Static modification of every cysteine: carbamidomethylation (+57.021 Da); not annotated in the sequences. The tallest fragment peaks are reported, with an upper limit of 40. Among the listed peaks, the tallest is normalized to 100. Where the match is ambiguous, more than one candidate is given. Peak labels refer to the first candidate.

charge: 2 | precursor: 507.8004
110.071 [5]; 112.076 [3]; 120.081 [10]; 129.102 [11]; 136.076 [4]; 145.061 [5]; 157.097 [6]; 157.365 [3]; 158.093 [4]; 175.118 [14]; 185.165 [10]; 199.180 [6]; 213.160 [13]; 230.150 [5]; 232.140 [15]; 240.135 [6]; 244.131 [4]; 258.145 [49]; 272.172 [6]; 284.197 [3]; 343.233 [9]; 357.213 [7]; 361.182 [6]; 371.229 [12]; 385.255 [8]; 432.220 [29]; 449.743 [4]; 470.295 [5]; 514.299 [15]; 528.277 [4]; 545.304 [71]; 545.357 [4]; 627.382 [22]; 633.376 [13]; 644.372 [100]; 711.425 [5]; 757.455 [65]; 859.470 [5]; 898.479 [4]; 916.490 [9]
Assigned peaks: 145.061 -> b2, 158.093 -> y1-NH3, 175.118 -> y1, 185.165 -> int IV-CO, 213.160 -> int IV, 230.150 -> a3, 232.140 -> y2, 240.135 -> b3-H2O, 258.145 -> b3, 284.197 -> int GII, 343.233 -> a4, 361.182 -> y3, 371.229 -> b4, 432.220 -> y4, 470.295 -> b5, 528.277 -> y5-NH3, 545.304 -> y5, 644.372 -> y6, 757.455 -> y7
Putative IDs:
- SGIIVLAEGR 0.99
Elemental formula: C44H79N13O14
Theoretical neutral mass: 1013.5869 Da
Cleavages seen: 8 of 9
Measured neutral mass: 1013.586 Da

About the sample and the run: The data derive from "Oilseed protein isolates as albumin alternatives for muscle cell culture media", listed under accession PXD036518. Conditions of this sample: organism: Brassica napus; material: rapeseed protein isolate; extract: alkaline extraction, acid precipitation, soluble at pH 7.2, ultrafiltration 3 kDa. Digestion protease: trypsin. The fragmentation method was HCD, and the measurements were made on Orbitrap Exploris 480.